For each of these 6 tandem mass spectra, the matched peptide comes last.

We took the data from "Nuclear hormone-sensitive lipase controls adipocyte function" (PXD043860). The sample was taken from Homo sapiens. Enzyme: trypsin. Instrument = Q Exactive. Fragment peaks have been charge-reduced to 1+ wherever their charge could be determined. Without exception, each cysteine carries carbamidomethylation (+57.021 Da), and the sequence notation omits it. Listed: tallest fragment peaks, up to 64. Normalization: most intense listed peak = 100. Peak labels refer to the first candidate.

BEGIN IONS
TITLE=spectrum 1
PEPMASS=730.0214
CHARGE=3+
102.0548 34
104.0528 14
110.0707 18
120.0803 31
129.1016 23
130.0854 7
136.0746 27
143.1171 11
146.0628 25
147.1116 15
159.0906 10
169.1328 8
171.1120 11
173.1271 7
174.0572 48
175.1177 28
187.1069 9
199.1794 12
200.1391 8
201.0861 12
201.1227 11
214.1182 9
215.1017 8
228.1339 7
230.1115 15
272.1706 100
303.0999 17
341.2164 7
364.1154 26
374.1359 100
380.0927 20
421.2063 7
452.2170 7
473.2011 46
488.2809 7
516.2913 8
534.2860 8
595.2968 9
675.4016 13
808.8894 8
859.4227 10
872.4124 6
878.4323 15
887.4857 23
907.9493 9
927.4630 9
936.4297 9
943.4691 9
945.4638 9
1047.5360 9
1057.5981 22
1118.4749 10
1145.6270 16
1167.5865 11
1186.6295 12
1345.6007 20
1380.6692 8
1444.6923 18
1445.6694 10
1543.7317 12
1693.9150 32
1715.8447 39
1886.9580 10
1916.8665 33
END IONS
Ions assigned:
102.0548  immonium E
104.0528  immonium M
110.0707  immonium H
136.0746  immonium Y
143.1171  internal AV-CO
146.0628  a(1)
171.1120  internal AV
174.0572  b(1)
175.1177  y(1)
200.1391  internal NL-CO
201.0861  internal EA
214.1182  internal VN
228.1339  internal NL
272.1706  y(2)
303.0999  b(2)
374.1359  b(3)
452.2170  internal KHAD
473.2011  b(4)
595.2968  y(5)
808.8894  y(13) 2+
907.9493  y(15) 2+
943.4691  y(16) 2+
1715.8447  y(14)
1916.8665  b(16)
Likeliest peptide: (+42.01)-MEAVVNLYQEVM(+15.99)KHADPR (fairly confident)
Share of listed intensity explained: 55% | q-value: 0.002 | Organism: Homo sapiens

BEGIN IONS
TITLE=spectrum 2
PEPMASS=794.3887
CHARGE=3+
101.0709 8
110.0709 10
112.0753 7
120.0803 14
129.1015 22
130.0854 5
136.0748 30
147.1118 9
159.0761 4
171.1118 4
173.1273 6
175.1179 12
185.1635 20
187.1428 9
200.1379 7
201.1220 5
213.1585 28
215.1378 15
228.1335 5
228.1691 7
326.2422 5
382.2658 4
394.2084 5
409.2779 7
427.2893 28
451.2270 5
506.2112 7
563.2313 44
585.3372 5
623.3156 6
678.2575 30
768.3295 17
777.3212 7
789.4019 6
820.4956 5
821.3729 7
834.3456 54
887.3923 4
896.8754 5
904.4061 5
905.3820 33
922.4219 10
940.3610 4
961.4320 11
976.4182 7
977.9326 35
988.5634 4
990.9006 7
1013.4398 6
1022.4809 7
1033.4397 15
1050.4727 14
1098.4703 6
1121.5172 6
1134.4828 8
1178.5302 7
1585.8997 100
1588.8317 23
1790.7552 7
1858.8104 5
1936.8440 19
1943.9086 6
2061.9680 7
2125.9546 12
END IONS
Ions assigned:
159.0761  internal TG
175.1179  y(1)
185.1635  a(2)
187.1428  internal LT-CO
213.1585  b(2)
215.1378  internal LT
228.1335  internal AGV
326.2422  b(3)
394.2084  internal PPAGA
409.2779  b(4)-H2O
427.2893  b(4)
451.2270  internal PPAGAG
506.2112  y(5)
563.2313  y(6)
678.2575  y(7)
777.3212  y(8)
834.3456  y(9)
905.3820  y(10)
976.4182  y(11)
977.9326  y(23) 2+
1033.4397  y(12)
1134.4828  y(13)
1936.8440  y(23)-H2O
Likeliest peptide: LVLTPPAGAGPSGETGAAGVDGGCGGR (confident)
Share of listed intensity explained: 48% | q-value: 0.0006 | Organism: Homo sapiens

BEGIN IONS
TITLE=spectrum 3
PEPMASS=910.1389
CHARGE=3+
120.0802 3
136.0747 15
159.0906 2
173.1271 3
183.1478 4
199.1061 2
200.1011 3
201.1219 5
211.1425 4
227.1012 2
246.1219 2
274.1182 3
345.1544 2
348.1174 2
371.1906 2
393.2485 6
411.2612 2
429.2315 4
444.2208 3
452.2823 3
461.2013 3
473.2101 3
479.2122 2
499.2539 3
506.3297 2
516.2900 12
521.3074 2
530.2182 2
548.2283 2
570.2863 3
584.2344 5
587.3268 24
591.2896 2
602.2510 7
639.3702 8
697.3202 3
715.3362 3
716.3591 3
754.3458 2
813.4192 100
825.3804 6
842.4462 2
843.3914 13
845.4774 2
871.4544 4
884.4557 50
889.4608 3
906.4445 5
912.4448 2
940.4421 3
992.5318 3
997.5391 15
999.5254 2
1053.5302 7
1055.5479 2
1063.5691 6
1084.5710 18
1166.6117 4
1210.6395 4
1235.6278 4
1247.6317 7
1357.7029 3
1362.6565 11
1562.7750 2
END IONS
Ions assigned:
120.0802  immonium F
136.0747  immonium Y
159.0906  immonium W
173.1271  internal IS-CO
183.1478  internal PI-CO
199.1061  internal PE-CO
200.1011  internal AQ
201.1219  internal IS
211.1425  internal PI
227.1012  internal PE
246.1219  a(2)
274.1182  b(2)
345.1544  b(3)
371.1906  internal QEL
411.2612  internal PIIS
429.2315  internal ISID
473.2101  b(4)
479.2122  internal SIDY
516.2900  y(4)
587.3268  y(5)
602.2510  b(5)
639.3702  internal PIISID
697.3202  b(6)-H2O
715.3362  b(6)
716.3591  y(6)
754.3458  b(7)-H2O
813.4192  y(7)
825.3804  b(8)-H2O
843.3914  b(8)
884.4557  y(8)
912.4448  a(9)
940.4421  b(9)
997.5391  y(9)
1053.5302  b(10)
1055.5479  y(20)-NH3 2+
1084.5710  y(10)
1166.6117  b(11)
1235.6278  b(12)-H2O
1247.6317  y(11)
1362.6565  y(12)
1562.7750  y(14)
Likeliest peptide: SWAQELGAPIISIDYSLAPEAPFPR (confident)
Share of listed intensity explained: 84% | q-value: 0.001 | Organism: Homo sapiens

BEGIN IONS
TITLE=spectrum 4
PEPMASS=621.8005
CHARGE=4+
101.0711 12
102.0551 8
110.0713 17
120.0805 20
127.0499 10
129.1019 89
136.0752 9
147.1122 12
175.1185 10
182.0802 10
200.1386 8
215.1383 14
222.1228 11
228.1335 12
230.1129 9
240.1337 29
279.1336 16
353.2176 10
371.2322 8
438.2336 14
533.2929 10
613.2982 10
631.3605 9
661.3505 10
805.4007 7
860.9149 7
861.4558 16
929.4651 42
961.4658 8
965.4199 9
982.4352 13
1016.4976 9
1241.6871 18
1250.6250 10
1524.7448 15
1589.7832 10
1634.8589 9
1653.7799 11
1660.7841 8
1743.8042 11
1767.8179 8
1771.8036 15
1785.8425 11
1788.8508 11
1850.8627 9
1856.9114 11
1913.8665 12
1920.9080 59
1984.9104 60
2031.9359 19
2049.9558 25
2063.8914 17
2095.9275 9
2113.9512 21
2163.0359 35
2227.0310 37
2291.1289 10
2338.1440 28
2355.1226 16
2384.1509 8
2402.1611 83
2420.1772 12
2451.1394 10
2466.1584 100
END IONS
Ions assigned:
101.0711  immonium Q
102.0551  a(1)
110.0713  immonium H
175.1185  y(1)
240.1337  b(2)-H2O
353.2176  b(3)-H2O
371.2322  b(3)
631.3605  y(5)-CH4SO
1589.7832  y(13)-CH4SO
1653.7799  y(13)
1767.8179  y(14)-NH3
1771.8036  b(15)-H2O
1913.8665  y(15)
1920.9080  y(16)-CH4SO
1984.9104  y(16)
2031.9359  b(17)-H2O
2049.9558  b(17)
2095.9275  y(17)-H2O
2113.9512  y(17)
2163.0359  b(18)
2227.0310  y(18)
2291.1289  y(19)-CH4SO
2338.1440  y(19)-NH3
2355.1226  y(19)
Likeliest peptide: EKLEAEMEAARHEHQLM(+15.99)LM(+15.99)R (fairly confident)
Share of listed intensity explained: 40% | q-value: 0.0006 | Organism: Homo sapiens

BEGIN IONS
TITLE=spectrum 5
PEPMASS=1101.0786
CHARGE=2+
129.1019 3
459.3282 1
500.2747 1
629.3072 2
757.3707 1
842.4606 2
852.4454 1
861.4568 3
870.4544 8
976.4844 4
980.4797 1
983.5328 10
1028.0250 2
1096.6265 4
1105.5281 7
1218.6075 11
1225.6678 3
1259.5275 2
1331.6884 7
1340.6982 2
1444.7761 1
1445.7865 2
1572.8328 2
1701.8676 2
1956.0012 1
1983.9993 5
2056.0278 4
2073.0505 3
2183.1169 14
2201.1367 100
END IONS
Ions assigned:
129.1019  y(1)-H2O
459.3282  y(4)
500.2747  b(4)
629.3072  b(5)
757.3707  b(6)
842.4606  a(7)
852.4454  b(7)-H2O
861.4568  y(7)
870.4544  b(7)
976.4844  y(8)
980.4797  y(16) 2+
983.5328  b(8)
1028.0250  b(17) 2+
1096.6265  b(9)
1105.5281  y(9)
1218.6075  y(10)
1225.6678  b(10)
1331.6884  y(11)
1340.6982  b(11)
1444.7761  y(12)
1445.7865  y(12) 13C
1572.8328  y(13)
1701.8676  y(14)
1956.0012  a(16)
1983.9993  b(16)
2056.0278  y(17)-NH3
2073.0505  y(17)
2201.1367  prec
Likeliest peptide: KLEEEQIILEDQNCKLAK (confident)
Share of listed intensity explained: 93% | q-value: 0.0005 | Organism: Homo sapiens

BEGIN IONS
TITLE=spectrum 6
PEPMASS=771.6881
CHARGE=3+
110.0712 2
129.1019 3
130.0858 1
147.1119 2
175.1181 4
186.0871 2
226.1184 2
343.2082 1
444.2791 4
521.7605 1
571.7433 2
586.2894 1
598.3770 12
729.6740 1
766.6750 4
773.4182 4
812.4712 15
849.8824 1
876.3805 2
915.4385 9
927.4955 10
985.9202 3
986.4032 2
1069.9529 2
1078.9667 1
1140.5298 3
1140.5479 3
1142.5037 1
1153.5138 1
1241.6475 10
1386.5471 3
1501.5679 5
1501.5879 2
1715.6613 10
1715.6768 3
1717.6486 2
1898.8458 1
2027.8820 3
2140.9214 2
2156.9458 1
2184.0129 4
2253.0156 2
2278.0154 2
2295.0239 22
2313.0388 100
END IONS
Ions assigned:
110.0712  immonium H
175.1181  y(1)
343.2082  y(3)
521.7605  y(9) 2+
571.7433  b(9) 2+
586.2894  y(10) 2+
598.3770  y(5)
812.4712  y(7)
849.8824  y(14) 2+
876.3805  b(7)
927.4955  y(8)
985.9202  b(16) 2+
1069.9529  b(18) 2+
1142.5037  b(9)
1386.5471  b(11)
1501.5879  b(12)
1715.6768  b(14)
1898.8458  y(16)
2027.8820  y(17)
2184.0129  y(18)
2313.0388  prec
Likeliest peptide: EREAENFHEEDDVDVRPAR (confident)
Share of listed intensity explained: 64% | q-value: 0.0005 | Organism: Homo sapiens